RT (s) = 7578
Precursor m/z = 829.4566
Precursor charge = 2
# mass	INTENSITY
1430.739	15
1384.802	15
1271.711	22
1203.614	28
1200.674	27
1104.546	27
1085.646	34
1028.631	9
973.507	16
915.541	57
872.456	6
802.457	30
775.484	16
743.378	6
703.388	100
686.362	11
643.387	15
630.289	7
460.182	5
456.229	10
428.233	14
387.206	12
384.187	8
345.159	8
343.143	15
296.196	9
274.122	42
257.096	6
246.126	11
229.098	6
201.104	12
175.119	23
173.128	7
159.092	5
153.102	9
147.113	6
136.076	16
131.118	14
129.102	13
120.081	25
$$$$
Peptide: LC(cam)LADGILVPGGFGIR - 0.99
Modified residues: carbamidomethylation on C2
Molecular formula: C75H124N20O20S
Theoretical neutral mass: 1656.9021 Da
Matched intensity: 61%
Backbone bonds with an ion: 9 of 15
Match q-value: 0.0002
Protein: CTP synthase 2 (Ctps2, P70303)
Protein positions: 361-376
Species: Mus musculus
Precursor neutral mass: 1656.899 Da
Order taken from the database: L1-C2, P10-I15
Labelled peaks: immonium F at 120.081, y1 at 175.119, a2 at 246.126, b2 at 274.122, int. C(cam)LA at 345.159, b3 at 387.206, b6 at 630.289, y7-NH3 at 686.362, y7 at 703.388, b7 at 743.378, y8 at 802.457, y9 at 915.541, y10 at 1028.631, y11 at 1085.646, y12 at 1200.674, y13 at 1271.711, y14 at 1384.802

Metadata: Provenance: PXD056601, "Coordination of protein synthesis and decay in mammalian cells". The sample analysed here came from Mus musculus. Proteins were cut into peptides with trypsin. These are HCD spectra acquired on Orbitrap Exploris 480.